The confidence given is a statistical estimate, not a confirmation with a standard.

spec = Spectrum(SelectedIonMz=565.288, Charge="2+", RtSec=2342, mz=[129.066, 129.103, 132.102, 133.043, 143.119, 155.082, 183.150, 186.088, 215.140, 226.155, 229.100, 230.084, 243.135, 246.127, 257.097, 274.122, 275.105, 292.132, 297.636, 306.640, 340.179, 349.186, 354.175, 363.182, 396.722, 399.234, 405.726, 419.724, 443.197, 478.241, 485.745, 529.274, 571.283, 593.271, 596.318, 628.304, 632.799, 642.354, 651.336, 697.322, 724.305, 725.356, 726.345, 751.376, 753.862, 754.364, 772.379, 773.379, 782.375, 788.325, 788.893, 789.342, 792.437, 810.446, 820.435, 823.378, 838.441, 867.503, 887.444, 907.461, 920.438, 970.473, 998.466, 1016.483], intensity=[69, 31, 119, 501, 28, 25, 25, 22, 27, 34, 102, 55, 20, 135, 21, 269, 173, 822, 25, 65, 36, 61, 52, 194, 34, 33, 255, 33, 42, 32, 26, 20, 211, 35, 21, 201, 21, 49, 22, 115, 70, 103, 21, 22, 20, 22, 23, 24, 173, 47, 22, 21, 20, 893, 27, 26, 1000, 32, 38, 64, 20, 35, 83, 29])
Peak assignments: 132.102 [y1 +L] | 292.132 [y2 +C(+57.02)] | 887.444 [y8] | 1016.483 [y9 +E] | 243.135 [b2 +LE] | 399.234 [b3 +R] | 571.283 [b5 +GD] | 628.304 [b6 +G] | 725.356 [b7 +P] | 363.182 [b7(2+)] | 838.441 [b8 +I] | 419.724 [b8(2+)] | 998.466 [b9 +C(+57.02)] | 274.122 [y2-H2O] | 354.175 [b7-H2O(2+)] | 820.435 [b8-H2O] | 215.140 [a2] | 810.446 [a8] | 970.473 [a9] | 155.082 [int GP] | 133.043 [imm C(cam)]
Potential peptides: {"LERGDGPIC(+57.02)L": "99%"}
Mods: carbamidomethylation on C9
Theoretical neutral mass: 1128.5597 Da
Explained intensity: 68%
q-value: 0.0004
Measured neutral mass: 1128.561 Da

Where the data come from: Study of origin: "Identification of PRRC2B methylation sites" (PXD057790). Organism: Homo sapiens. Sample conditions: strain: HEK 293T; extract: chymotrypsin digest. Digestion: chymotrypsin. The instrument in this experiment was Q Exactive; ions were fragmented by HCD.